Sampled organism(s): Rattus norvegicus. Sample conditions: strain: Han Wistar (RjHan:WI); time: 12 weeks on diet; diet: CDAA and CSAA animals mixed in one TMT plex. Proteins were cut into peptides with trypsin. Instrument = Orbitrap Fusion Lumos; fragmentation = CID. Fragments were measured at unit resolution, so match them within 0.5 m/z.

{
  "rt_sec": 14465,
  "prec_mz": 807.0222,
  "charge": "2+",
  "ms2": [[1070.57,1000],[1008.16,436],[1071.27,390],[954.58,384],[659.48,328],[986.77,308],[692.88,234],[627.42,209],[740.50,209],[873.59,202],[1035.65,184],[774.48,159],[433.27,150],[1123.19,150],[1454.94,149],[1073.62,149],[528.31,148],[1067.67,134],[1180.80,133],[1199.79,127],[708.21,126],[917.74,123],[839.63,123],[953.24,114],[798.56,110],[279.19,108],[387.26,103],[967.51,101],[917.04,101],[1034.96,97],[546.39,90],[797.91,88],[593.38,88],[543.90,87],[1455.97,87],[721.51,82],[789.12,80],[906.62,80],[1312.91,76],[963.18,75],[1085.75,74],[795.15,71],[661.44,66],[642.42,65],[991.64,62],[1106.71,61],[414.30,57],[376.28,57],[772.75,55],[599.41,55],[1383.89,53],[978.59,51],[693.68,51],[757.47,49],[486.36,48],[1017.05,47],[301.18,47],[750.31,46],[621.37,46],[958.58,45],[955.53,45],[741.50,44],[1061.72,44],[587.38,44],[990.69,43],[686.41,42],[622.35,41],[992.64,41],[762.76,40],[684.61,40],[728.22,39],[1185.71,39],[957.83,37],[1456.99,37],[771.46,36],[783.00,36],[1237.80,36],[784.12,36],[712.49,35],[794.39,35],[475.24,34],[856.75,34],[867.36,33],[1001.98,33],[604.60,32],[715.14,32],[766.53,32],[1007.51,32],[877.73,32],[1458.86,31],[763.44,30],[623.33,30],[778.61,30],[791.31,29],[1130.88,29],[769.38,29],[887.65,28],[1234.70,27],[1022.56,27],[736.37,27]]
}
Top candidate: (tmt)-ALNVIVDLLGK(tmt)
Match confidence: 0.99
Elemental formula: C69[13C]8H135N15[15N]2O19
Calculated mass: 1612.0329 Da
Intensity explained: 36%
Source protein: Secernin 3 (Scrn3, A0A0G2K189)
Location: 126-136
Taxon: Rattus norvegicus
Observed mass: 1612.030 Da
Explained peaks: 301.18: b1, 376.28: y1, 414.30: b2, 433.27: y2, 528.31: b3, 546.39: y3, 599.41: a4, 627.42: b4, 642.42: y4-NH3, 659.48: y4, 712.49: a5, 740.50: b5, 741.50: b5 iso1, 757.47: y5-NH3, 774.48: y5, 797.91: parent-H2O 2+, 839.63: b6, 873.59: y6, 954.58: b7, 955.53: b7 iso1, 986.77: y7, 1067.67: b8, 1085.75: y8, 1180.80: b9, 1199.79: y9, 1237.80: b10, 1312.91: y10